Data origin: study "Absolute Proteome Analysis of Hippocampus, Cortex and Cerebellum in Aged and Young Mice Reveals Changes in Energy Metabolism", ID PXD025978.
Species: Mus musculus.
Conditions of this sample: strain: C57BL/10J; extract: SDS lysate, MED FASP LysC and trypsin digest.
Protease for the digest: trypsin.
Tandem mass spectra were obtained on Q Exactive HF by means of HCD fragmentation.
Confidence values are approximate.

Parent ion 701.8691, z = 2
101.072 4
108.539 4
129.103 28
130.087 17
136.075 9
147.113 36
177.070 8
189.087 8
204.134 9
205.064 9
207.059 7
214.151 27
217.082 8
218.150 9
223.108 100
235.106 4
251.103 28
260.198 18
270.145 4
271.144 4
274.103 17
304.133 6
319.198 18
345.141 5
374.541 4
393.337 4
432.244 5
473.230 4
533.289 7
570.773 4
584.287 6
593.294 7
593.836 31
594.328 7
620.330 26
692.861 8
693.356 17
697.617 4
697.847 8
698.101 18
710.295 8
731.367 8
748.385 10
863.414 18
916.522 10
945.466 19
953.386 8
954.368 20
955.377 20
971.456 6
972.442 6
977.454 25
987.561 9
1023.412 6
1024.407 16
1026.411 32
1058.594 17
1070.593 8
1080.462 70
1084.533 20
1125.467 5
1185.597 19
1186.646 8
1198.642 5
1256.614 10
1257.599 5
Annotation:
ion	m/z
y1 +K	147.113
y2 +A	218.150
y3 +T	319.198
y9	916.522
y10 +A	987.561
y11 +A	1058.594
y13 +GA	1186.646
y13++	593.836
b2 +SE	217.082
b3 +G	274.103
b4 +A	345.141
b11	971.456
b12 +I	1084.533
b13 +T	1185.597
b13++	593.294
b14 +A	1256.614
y1-H2O	129.103
y1-NH3	130.087
b13-H2O++	584.287
a2	189.087
precursor-H2O++	692.861
precursor-NH3++	693.356
Match: SEGAAAAERGAITAK [0.99]
Precursor mass error: +1.7 ppm | Bonds covered: 9 of 14